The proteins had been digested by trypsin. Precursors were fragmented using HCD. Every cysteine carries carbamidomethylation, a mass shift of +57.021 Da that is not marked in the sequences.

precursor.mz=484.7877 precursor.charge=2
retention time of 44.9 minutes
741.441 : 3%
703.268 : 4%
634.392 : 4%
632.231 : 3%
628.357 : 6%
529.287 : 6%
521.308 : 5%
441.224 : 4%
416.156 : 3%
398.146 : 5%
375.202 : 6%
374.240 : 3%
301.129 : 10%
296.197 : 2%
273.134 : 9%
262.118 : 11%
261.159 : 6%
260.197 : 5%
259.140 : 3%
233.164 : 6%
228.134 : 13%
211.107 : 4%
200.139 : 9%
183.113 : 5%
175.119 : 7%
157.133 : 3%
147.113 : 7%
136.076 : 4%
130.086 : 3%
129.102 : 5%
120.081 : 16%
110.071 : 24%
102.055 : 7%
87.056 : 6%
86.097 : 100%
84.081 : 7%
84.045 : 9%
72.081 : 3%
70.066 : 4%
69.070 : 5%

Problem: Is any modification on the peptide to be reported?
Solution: No reportable modification.

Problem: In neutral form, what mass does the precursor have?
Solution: Taking the proton mass 1.00728 off the m/z and then multiplying by 2 gives 967.561 Da.

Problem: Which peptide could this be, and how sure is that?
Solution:
#1 LNIVAPWR (almost certain)

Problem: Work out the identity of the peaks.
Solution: 70.066 [immonium P] | 72.081 [immonium V] | 86.097 [immonium L/I] | 87.056 [immonium N] | 175.119 [y1] | 200.139 [a2] | 211.107 [b2-17] | 228.134 [b2] | 441.224 [y3-17] | 529.287 [y4] | 628.357 [y5] | 741.441 [y6]

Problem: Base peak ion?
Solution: At m/z 86.097 the ion is immonium L/I, which denotes the immonium ion of leucine or isoleucine.